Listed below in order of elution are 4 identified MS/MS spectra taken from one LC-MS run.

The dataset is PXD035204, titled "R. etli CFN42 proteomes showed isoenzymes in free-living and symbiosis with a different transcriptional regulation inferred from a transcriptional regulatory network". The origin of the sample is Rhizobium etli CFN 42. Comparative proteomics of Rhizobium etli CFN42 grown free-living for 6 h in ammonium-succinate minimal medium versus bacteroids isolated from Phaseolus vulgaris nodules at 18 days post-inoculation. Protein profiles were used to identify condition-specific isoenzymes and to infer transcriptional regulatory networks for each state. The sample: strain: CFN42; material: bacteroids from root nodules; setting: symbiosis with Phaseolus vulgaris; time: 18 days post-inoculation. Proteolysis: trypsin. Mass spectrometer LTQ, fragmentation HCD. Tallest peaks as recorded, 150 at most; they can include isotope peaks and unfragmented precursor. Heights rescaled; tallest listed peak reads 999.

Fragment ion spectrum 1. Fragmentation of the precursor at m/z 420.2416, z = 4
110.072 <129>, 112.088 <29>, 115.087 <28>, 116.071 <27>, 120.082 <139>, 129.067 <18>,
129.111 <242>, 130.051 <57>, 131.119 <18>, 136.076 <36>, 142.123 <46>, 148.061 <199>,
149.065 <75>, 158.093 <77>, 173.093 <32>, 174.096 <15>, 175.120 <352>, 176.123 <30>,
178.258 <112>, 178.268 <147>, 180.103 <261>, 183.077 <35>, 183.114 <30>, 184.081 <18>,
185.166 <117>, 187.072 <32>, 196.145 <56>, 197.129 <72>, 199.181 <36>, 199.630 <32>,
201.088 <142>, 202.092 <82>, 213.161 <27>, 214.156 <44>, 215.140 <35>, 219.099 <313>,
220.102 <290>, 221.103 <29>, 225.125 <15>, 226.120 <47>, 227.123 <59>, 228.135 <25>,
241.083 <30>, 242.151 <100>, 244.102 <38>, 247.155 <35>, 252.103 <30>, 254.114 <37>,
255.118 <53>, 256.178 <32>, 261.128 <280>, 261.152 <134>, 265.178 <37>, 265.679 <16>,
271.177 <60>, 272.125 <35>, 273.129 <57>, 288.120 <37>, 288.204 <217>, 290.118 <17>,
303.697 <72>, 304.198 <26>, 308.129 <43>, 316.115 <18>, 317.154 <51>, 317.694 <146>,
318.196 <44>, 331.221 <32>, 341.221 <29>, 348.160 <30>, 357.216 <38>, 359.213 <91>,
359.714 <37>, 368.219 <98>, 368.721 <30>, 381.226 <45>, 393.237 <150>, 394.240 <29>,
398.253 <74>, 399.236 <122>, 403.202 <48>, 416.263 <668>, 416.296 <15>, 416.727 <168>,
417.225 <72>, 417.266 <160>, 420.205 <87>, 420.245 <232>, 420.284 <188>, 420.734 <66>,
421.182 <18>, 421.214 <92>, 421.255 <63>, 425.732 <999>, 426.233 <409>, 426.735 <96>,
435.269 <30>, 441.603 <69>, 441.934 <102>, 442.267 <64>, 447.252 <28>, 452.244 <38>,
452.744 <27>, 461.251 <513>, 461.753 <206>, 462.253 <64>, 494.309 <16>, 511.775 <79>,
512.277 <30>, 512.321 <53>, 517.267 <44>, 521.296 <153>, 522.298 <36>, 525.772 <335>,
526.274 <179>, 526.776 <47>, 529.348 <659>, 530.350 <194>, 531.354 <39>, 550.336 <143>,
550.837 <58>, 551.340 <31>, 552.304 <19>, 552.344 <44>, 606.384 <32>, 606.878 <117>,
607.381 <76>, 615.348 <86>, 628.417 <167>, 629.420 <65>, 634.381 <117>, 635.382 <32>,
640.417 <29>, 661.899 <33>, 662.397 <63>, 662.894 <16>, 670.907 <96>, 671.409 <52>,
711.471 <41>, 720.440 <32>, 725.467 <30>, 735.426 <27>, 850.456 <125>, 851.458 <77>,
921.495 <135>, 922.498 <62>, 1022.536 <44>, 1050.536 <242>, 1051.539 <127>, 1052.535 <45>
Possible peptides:
* RVHQLTDAEVLQIR (confident)
Modifications: none
Protein match: Small ribosomal subunit protein uS13 (rpsM, Q2K9J4)
Fragment ions:
110.072 Imm-H
112.088 Imm-R-NH3
120.082 b2-NH3²⁺
158.093 y1-NH3
173.093 int(AE-CO)
175.120 y1
176.123 y1+i
183.077 int(AE-H2O)
185.166 int(VL-CO)
187.072 int(DA)
197.129 int(LT-H2O)
201.088 int(AE)
213.161 int(VL)
214.156 int(QL-CO)
215.140 int(LT)
242.151 int(QL)
256.178 b2
261.152 b4²⁺
265.178 y4²⁺
265.679 y4²⁺+i
271.177 y2-NH3
288.120 int(TDA)
288.204 y2
316.115 int(DAE)
317.694 b5²⁺
318.196 b5²⁺+i
341.221 int(VLQ)
359.213 b6-H2O²⁺
359.714 b6-H2O²⁺+i
368.219 b6²⁺
368.721 b6²⁺+i
393.237 b3
394.240 b3+i
398.253 y3-H2O
399.236 y3-NH3
416.263 y3
416.727 b7-H2O²⁺
417.225 b7-H2O²⁺+i
420.245 precursor⁴⁺
425.732 b7²⁺
426.233 b7²⁺+i
426.735 b7²⁺+2i
452.244 b8-H2O²⁺
452.744 b8-H2O²⁺+i
461.251 b8²⁺
461.753 b8²⁺+i
462.253 b8²⁺+2i
512.321 y4-NH3
521.296 b4
522.298 b4+i
525.772 b9²⁺
526.274 b9²⁺+i
526.776 b9²⁺+2i
529.348 y4
530.350 y4+i
531.354 y4+2i
606.384 a5
628.417 y5
629.420 y5+i
634.381 b5
635.382 b5+i
735.426 b6
850.456 b7
851.458 b7+i
921.495 b8
922.498 b8+i
1022.536 a9
1050.536 b9
1051.539 b9+i
1052.535 b9+2i

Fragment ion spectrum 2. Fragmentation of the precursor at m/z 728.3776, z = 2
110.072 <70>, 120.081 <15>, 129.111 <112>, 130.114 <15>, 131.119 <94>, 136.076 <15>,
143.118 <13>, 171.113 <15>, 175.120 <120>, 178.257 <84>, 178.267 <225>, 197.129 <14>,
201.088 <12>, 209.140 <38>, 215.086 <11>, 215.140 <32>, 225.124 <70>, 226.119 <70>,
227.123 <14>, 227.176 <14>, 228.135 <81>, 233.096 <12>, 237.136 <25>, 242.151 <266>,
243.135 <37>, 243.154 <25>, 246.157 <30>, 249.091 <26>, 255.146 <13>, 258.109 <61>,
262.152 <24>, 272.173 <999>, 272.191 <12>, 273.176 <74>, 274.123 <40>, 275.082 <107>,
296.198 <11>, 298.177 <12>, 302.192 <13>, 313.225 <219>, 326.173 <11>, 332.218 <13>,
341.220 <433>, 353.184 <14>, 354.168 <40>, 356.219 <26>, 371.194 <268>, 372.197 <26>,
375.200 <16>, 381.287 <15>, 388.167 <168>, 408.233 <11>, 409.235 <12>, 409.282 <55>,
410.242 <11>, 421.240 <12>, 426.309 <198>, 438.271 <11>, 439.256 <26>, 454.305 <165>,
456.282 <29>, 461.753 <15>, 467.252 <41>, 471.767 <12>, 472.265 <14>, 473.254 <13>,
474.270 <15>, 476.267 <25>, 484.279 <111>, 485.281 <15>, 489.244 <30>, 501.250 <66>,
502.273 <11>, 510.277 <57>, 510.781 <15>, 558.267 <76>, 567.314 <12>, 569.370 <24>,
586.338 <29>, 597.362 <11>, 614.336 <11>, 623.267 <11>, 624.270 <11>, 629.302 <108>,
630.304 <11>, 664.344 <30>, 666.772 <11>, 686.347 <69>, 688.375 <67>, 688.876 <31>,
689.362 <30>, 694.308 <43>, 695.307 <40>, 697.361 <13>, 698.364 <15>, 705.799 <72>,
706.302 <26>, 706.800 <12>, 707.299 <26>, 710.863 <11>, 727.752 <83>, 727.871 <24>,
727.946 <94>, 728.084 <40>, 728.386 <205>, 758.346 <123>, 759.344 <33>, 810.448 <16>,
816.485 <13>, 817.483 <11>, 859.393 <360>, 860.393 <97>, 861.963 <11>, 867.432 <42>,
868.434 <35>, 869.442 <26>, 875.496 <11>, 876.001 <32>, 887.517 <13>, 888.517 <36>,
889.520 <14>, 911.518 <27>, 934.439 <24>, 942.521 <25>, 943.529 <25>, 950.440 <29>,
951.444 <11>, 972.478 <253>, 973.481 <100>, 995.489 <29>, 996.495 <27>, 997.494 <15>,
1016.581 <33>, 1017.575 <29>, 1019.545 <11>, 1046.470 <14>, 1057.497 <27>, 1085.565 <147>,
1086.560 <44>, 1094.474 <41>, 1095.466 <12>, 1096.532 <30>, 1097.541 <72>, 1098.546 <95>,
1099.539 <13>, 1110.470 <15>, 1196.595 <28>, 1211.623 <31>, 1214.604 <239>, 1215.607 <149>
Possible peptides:
* LQELLTEAGNDPR (confident)
Modifications: none
Protein match: DNA ligase (ATP) (RHE_PE00252, Q2K0P3)
Fragment ions:
175.120 y1
197.129 int(LT-H2O)
201.088 int(EA)
215.140 int(LT)
225.124 b2-NH3
227.176 int(LL)
242.151 b2
243.135 int(EL)
243.154 b2+i
255.146 y2-NH3
258.109 int(QE)
272.173 y2
273.176 y2+i
353.184 b3-H2O
354.168 b3-NH3
356.219 int(ELL)
371.194 b3
372.197 b3+i
456.282 a4
467.252 b4-NH3
484.279 b4
485.281 b4+i
558.267 y5
569.370 a5
597.362 b5
629.302 y6
630.304 y6+i
758.346 y7
759.344 y7+i
859.393 y8
860.393 y8+i
972.478 y9
973.481 y9+i
1085.565 y10
1086.560 y10+i
1196.595 y11-H2O
1214.604 y11
1215.607 y11+i

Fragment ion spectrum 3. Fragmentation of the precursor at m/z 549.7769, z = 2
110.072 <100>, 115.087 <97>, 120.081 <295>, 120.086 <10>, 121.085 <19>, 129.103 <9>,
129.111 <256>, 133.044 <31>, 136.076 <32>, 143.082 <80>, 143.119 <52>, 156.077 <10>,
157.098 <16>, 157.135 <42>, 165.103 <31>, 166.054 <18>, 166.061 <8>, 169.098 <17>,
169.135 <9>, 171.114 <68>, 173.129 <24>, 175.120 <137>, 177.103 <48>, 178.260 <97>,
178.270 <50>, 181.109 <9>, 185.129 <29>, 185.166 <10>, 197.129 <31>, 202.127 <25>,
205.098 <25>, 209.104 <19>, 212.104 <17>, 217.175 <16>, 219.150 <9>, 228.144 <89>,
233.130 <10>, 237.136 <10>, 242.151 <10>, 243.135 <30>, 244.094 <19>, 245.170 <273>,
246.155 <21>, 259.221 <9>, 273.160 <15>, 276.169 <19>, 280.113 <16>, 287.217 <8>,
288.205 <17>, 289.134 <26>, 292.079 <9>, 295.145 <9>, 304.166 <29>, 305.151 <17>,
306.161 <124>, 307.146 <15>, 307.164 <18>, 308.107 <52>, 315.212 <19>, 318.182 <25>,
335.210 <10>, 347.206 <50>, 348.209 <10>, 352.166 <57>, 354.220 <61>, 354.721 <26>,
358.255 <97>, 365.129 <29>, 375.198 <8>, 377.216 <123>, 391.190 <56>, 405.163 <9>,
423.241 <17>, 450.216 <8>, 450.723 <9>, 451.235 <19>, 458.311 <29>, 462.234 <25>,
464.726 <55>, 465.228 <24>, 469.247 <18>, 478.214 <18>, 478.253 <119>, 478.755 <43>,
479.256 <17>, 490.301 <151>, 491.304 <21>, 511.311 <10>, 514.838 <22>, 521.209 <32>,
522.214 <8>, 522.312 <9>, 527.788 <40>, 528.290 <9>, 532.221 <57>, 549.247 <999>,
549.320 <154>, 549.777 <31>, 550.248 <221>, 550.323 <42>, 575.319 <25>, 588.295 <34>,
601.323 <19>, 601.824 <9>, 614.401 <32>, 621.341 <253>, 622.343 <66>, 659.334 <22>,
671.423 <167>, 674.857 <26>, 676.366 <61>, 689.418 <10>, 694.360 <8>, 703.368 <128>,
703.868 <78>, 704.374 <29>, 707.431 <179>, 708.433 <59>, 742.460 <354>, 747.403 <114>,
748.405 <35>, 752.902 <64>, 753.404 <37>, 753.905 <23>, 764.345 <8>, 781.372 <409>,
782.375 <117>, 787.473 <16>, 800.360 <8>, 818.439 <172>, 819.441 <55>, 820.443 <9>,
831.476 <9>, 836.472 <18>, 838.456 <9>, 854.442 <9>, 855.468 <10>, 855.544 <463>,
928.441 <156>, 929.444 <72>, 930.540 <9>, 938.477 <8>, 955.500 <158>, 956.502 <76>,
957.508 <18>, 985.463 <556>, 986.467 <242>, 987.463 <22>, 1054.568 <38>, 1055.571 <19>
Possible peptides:
* IGFC(+57.02)MLTTR (confident)
Modifications: carbamidomethylation on C4
Protein match: Pyridoxamine 5'-phosphate oxidase-like protein (NXC12_PB00210, A0AAN1EMC8)
Fragment ions:
120.081 Imm-F
121.085 Imm-F+i
133.044 Imm-C(cam)
143.119 a2
171.114 b2
175.120 y1
276.169 y2
318.182 b3
365.129 int(GFC(+57.02))
377.216 y3
391.190 y6²⁺
405.163 int(C(+57.02)ML)
450.216 a4
464.726 y7²⁺
465.228 y7²⁺+i
478.214 b4
490.301 y4
491.304 y4+i
549.777 precursor²⁺
621.341 y5
622.343 y5+i
764.345 y6-NH3
781.372 y6
782.375 y6+i
928.441 y7
929.444 y7+i
985.463 y8
986.467 y8+i
987.463 y8+2i

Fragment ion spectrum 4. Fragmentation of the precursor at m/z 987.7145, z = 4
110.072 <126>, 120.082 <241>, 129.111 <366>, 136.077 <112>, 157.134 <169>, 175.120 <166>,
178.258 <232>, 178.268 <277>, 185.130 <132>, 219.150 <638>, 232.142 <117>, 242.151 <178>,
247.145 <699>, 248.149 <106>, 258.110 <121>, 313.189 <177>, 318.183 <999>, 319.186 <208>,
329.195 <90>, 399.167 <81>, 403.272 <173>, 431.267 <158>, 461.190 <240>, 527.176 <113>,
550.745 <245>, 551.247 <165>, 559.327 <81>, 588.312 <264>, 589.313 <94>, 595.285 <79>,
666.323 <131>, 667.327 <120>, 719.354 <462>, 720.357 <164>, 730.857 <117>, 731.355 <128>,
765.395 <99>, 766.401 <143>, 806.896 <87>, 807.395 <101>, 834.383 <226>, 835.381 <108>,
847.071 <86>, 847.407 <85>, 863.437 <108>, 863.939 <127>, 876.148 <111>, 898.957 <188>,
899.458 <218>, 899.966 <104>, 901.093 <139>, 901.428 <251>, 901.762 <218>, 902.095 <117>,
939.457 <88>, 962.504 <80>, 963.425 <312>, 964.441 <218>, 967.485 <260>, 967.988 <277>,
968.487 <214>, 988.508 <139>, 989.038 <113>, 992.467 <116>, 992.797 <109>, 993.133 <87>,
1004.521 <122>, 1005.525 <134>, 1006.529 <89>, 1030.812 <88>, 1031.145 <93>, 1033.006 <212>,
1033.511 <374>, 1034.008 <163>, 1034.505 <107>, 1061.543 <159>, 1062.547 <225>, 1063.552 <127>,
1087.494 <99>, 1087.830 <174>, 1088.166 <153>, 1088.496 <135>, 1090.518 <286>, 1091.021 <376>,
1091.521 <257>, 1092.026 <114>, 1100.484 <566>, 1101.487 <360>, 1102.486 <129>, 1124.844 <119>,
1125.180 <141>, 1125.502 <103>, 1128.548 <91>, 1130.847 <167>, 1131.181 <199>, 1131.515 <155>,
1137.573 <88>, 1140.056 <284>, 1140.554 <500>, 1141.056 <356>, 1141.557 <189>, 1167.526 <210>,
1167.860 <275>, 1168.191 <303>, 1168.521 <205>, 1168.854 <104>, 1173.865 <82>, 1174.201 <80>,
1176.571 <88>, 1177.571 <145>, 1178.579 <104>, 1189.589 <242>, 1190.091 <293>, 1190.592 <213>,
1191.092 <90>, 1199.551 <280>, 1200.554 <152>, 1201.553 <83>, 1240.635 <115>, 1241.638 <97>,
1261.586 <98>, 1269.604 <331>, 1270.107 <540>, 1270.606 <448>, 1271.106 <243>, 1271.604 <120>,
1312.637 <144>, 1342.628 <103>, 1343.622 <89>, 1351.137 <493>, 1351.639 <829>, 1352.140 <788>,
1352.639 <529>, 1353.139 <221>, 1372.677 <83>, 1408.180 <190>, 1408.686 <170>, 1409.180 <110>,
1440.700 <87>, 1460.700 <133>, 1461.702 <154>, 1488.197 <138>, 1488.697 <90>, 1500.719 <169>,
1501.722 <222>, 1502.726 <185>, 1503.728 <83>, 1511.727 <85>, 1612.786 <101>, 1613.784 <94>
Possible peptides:
* FVALQEGNDC(+57.02)IYC(+57.02)VVDMHALTAQLVHEDMPSQTR (confident)
Modifications: carbamidomethylation on C10 and carbamidomethylation on C13
Protein match: Tryptophan--tRNA ligase (trpS, Q2KD81)
Fragment ions:
110.072 Imm-H
120.082 Imm-F
136.077 Imm-Y
157.134 int(AL-CO)
175.120 y1
185.130 int(AL)
219.150 a2
242.151 int(LQ)
247.145 b2
248.149 b2+i
258.110 int(QE)
313.189 int(ALQ)
318.183 b3
319.186 b3+i
403.272 a4
431.267 b4
550.745 y9²⁺
551.247 y9²⁺+i
559.327 b5
588.312 y5
589.313 y5+i
719.354 y6
720.357 y6+i
806.896 y14²⁺
807.395 y14²⁺+i
834.383 y7
835.381 y7+i
863.437 y15²⁺
863.939 y15²⁺+i
898.957 y16²⁺
899.458 y16²⁺+i
899.966 y16²⁺+2i
901.093 y23³⁺
901.428 y23³⁺+i
901.762 y23³⁺+2i
902.095 y23³⁺+3i
963.425 y8
967.485 y17²⁺
967.988 y17²⁺+i
968.487 y17²⁺+2i
1033.006 y18²⁺
1033.511 y18²⁺+i
1034.008 y18²⁺+2i
1034.505 y18²⁺+3i
1087.494 y28³⁺
1087.830 y28³⁺+i
1088.166 y28³⁺+2i
1088.496 y28³⁺+3i
1090.518 y19²⁺
1091.021 y19²⁺+i
1091.521 y19²⁺+2i
1092.026 y19²⁺+3i
1100.484 y9
1101.487 y9+i
1102.486 y9+2i
1140.056 y20²⁺
1140.554 y20²⁺+i
1141.056 y20²⁺+2i
1141.557 y20²⁺+3i
1189.589 y21²⁺
1190.091 y21²⁺+i
1190.592 y21²⁺+2i
1191.092 y21²⁺+3i
1199.551 y10
1200.554 y10+i
1201.553 y10+2i
1269.604 y22²⁺
1270.107 y22²⁺+i
1270.606 y22²⁺+2i
1271.106 y22²⁺+3i
1312.637 y11
1342.628 y23-NH3²⁺
1351.137 y23²⁺
1351.639 y23²⁺+i
1352.140 y23²⁺+2i
1352.639 y23²⁺+3i
1440.700 y12
1511.727 y13
1612.786 y14
1613.784 y14+i